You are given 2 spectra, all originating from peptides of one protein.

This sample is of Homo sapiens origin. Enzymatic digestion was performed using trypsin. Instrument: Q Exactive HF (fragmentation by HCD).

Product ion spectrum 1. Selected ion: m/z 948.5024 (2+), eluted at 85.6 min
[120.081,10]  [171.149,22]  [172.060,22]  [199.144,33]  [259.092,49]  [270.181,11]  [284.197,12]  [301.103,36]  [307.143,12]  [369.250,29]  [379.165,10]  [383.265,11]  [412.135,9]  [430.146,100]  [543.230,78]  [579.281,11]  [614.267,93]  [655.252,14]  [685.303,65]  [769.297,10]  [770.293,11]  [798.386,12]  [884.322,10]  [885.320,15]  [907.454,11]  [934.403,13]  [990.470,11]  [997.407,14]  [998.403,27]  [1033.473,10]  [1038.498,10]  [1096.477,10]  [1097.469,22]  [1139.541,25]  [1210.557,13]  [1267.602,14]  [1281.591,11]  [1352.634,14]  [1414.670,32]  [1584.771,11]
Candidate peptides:
* VVLGIFQTMNLTSLCEK (prob. 0.99)
Assignments:
* 120.081 = imm(F)
* 171.149 = a2
* 199.144 = b2
* 270.181 = internal-VLG
* 284.197 = internal-LGI
* 369.250 = b4
* 379.165 = y3
* 383.265 = internal-VLGI
* 579.281 = y5
* 907.454 = y8
* 1038.498 = y9
* 1139.541 = y10
* 1267.602 = y11
* 1414.670 = y12
* 1584.771 = y14

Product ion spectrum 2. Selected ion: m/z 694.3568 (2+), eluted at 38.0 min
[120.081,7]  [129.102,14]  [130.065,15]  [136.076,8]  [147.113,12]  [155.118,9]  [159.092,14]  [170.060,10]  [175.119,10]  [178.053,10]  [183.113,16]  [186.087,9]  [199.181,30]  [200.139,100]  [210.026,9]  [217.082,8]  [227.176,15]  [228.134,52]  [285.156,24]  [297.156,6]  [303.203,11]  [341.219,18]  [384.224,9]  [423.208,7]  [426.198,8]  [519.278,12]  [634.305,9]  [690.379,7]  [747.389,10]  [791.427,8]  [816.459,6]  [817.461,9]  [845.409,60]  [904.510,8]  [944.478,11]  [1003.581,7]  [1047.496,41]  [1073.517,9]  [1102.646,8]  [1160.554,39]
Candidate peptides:
* NLLGNELDTDGVK (prob. 0.99)
Assignments:
* 129.102 = y1-H2O
* 147.113 = y1
* 200.139 = a2
* 228.134 = b2
* 285.156 = internal-LGN
* 303.203 = y3
* 341.219 = b3
* 519.278 = y5
* 634.305 = y6
* 747.389 = y7
* 1047.496 = y10

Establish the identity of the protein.
NACHT, LRR and PYD domains-containing protein 13 (NLRP13, Q86W25).

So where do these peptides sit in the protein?
VVLGIFQTMNLTSLCEK (84-100), NLLGNELDTDGVK (1014-1026).

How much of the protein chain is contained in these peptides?
30/1043 residues (3%).